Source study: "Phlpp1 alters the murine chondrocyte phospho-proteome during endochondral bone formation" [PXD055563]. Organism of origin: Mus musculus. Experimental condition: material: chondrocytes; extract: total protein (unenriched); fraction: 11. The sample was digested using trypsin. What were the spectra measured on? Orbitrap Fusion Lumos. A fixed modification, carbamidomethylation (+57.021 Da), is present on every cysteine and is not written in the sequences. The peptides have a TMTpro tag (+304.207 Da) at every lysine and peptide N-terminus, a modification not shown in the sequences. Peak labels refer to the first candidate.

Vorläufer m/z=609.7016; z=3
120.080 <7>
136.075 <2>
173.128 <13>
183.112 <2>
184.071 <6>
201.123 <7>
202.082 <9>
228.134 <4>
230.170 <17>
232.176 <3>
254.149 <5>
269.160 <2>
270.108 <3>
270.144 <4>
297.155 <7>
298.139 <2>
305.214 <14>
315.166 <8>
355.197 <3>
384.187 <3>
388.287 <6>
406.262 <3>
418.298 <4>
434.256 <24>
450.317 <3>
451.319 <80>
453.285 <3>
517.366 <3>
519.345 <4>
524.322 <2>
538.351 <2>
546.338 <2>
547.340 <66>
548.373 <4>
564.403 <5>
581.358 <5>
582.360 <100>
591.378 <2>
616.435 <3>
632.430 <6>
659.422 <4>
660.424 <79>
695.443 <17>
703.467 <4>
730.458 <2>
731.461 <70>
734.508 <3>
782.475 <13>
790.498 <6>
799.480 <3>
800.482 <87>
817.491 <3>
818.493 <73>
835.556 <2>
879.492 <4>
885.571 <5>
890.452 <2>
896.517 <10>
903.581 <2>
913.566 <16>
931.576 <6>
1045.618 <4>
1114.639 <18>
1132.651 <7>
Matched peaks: int SI-CO (173.128), int SI-H2O (183.112), int NS-H2O (184.071), int SI (201.123), int NS (202.082), int IN (228.134), int SIN-H2O (297.155), tag ion (305.214), int SIN (315.166), a1 (406.262), b1 (434.256), y1 (451.319), a2 (519.345), b2 (547.340), y2 (582.360), a3 (632.430), b3 (660.424), y3 (695.443), a4 (703.467), b4 (731.461), y4 (782.475), a5 (790.498), b5-H2O (800.482), b5 (818.493), y5-NH3 (879.492), y5 (896.517), a6 (903.581), b6-H2O (913.566), b6 (931.576), b7 (1045.618), b8-H2O (1114.639), b8 (1132.651)
Assignment: ELLASINSLMK
Est. probability: 99%
Not ruled out: nothing close
Mods: only the fixed ones; Mass error: -0.2 ppm; Share of listed intensity explained: 87%; Protein match: Nucleotide exchange factor SIL1 (Sil1, Q9EPK6); Protein positions: 452-462; Protein's organism: Mus musculus